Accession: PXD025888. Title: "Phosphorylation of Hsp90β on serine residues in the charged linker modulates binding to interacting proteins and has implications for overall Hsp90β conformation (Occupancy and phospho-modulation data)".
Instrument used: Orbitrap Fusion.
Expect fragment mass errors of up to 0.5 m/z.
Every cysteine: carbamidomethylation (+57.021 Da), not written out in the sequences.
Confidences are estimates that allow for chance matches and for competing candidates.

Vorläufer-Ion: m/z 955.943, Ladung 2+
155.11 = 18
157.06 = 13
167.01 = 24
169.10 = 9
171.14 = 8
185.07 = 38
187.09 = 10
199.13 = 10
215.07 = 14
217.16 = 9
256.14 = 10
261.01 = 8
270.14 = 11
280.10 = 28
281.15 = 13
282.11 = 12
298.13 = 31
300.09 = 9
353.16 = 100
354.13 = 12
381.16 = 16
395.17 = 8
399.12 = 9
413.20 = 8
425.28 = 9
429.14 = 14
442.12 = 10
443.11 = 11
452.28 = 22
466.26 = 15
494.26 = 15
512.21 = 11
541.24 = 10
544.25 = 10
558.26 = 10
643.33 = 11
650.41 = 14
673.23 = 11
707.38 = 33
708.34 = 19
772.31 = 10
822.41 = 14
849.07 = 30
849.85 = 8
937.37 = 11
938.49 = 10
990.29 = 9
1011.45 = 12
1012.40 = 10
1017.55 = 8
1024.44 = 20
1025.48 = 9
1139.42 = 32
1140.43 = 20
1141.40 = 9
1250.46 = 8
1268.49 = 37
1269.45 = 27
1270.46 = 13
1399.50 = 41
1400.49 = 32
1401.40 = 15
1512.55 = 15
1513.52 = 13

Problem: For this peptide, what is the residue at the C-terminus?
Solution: Lysine, i.e. K.

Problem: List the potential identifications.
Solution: VDPSLMEDSDDGPSLPTK[+8.0142], 99%

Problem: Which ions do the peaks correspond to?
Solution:
353.16,y3
1399.50,y13
1268.49,y12
707.38,y7
1400.49,y13 13C
1139.42,y11
849.07,y16 2+
1269.45,y12 13C
1140.43,y11 13C
1024.44,y10
708.34,y7 13C
155.11,y1
381.16,b4-H2O
1512.55,y14
466.26,y4
494.26,b5-H2O
650.41,y6
215.07,b2
822.41,y8
1513.52,y14 13C
354.13,y3 13C
643.33,b6
512.21,b5
937.37,y9
187.09,a2
256.14,y2
772.31,b7
1025.48,y10 13C
399.12,b4
1250.46,y12-H2O

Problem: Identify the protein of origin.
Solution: Protein RER1 (RER1, O15258), residues 87 to 104.

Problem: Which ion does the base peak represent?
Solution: Ion y3 is the peak at m/z 353.16: the last 3 residues (PTK), charge 1+.

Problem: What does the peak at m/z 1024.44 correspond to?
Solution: That's y10 at m/z 1024.44, in other words the last 10 residues (SDDGPSLPTK), charge 1+.

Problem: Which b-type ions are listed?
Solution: b2, b4, b5, b6 and b7.